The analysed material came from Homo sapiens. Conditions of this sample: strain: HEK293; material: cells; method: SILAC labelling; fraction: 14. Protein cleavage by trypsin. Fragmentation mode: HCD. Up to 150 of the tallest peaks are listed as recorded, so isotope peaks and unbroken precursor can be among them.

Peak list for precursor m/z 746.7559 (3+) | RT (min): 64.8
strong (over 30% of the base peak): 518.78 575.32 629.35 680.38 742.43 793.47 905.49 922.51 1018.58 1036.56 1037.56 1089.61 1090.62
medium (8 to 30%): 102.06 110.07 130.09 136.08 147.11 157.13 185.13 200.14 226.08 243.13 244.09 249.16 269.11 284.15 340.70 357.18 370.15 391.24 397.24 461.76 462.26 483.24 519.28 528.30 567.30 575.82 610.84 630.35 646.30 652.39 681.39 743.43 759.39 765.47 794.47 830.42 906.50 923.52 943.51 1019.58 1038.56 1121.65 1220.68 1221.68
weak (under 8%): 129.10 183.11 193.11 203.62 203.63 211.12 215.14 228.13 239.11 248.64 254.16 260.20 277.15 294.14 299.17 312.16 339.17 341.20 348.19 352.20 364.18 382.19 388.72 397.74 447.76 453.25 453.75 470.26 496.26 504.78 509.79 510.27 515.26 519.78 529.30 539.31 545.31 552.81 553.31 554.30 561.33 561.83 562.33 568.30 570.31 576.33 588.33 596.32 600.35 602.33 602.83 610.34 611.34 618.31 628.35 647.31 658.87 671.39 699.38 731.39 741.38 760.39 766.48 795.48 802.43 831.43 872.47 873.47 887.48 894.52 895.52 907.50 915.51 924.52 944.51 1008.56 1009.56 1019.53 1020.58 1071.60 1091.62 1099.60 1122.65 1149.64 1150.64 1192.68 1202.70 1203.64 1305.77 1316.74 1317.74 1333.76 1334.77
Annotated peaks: 102.06 -> immonium E, 110.07 -> immonium H, 129.10 -> y1-H2O+, 130.09 -> y1-NH3+, 136.08 -> immonium Y, 147.11 -> y1+, 157.13 -> internal AL-CO, 185.13 -> internal AL, 200.14 -> internal NI-CO, 211.12 -> internal TH-CO, 215.14 -> internal LT, 226.08 -> internal EN-H2O, 228.13 -> internal NI, 239.11 -> internal TH, 243.13 -> internal LE, 244.09 -> internal EN, 248.64 -> b4++, 249.16 -> internal LY-CO, 254.16 -> b2+, 260.20 -> y2+, 269.11 -> internal HM, 277.15 -> internal LY, 284.15 -> b5++, 299.17 -> internal NIA, 339.17 -> internal LEN-H2O, 340.70 -> b6++, 341.20 -> b6++ 13C, 348.19 -> internal ALY, 352.20 -> internal LTH, 357.18 -> internal LEN, 370.15 -> internal THM, 382.19 -> internal HML, 388.72 -> b7-NH3++, 391.24 -> y3+, 397.24 -> b7++, 397.74 -> b7++ 13C, 453.25 -> y7++, 453.75 -> y7++ 13C, 461.76 -> b8++, 462.26 -> b8++ 13C, 470.26 -> internal LLEN, 483.24 -> internal LTHM, 496.26 -> b4+, 509.79 -> y8++, 510.27 -> b9-NH3++, 515.26 -> internal YLTH, 518.78 -> b9++, 519.28 -> b9++ 13C, 519.78 -> b9++ 13C2, 528.30 -> y4+, 529.30 -> y4+ 13C, 539.31 -> a5+, 545.31 -> y9++, 567.30 -> b5+, 568.30 -> b5+ 13C, 575.32 -> b10++, 575.82 -> b10++ 13C, 576.33 -> b10++ 13C2, 602.33 -> b11-NH3++, 602.83 -> b11-NH3++ 13C, 610.84 -> b11++, 611.34 -> b11++ 13C, 629.35 -> y5+, 630.35 -> y5+ 13C, 652.39 -> a6+, 658.87 -> y11++, 680.38 -> b6+, 681.39 -> b6+ 13C, 742.43 -> y6+, 743.43 -> y6+ 13C, 765.47 -> a7+, 766.48 -> a7+ 13C, 793.47 -> b7+, 794.47 -> b7+ 13C, 795.48 -> b7+ 13C2, 887.48 -> y7-H2O+, 894.52 -> a8+, 895.52 -> a8+ 13C, 905.49 -> y7+, 906.50 -> y7+ 13C, 907.50 -> y7+ 13C2, 915.51 -> b16-H2O++, 922.51 -> b8+, 923.52 -> b8+ 13C, 924.52 -> b8+ 13C2, 1008.56 -> a9+, 1009.56 -> a9+ 13C, 1018.58 -> y8+, 1019.53 -> b9-NH3+, 1019.58 -> y8+ 13C, 1020.58 -> y8+ 13C2, 1036.56 -> b9+, 1037.56 -> b9+ 13C, 1038.56 -> b9+ 13C2, 1071.60 -> y9-H2O+, 1089.61 -> y9+, 1090.62 -> y9+ 13C, 1091.62 -> y9+ 13C2, 1121.65 -> a10+, 1122.65 -> a10+ 13C, 1149.64 -> b10+, 1150.64 -> b10+ 13C, 1192.68 -> a11+, 1202.70 -> y10+, 1220.68 -> b11+, 1221.68 -> b11+ 13C, 1305.77 -> a12+, 1316.74 -> y11+, 1317.74 -> y11+ 13C, 1333.76 -> b12+, 1334.77 -> b12+ 13C
Call: RPNQALLENIALYLTHMLK
ID confidence: 99%
Other possibilities: nothing close
Modified residues: none; Monoisotopic mass: 2237.2354 Da; Share of listed intensity explained: 89%; Bonds covered: 16 of 18; Protein's organism: Homo sapiens; Order taken from the database: R1-P2, N3-Q4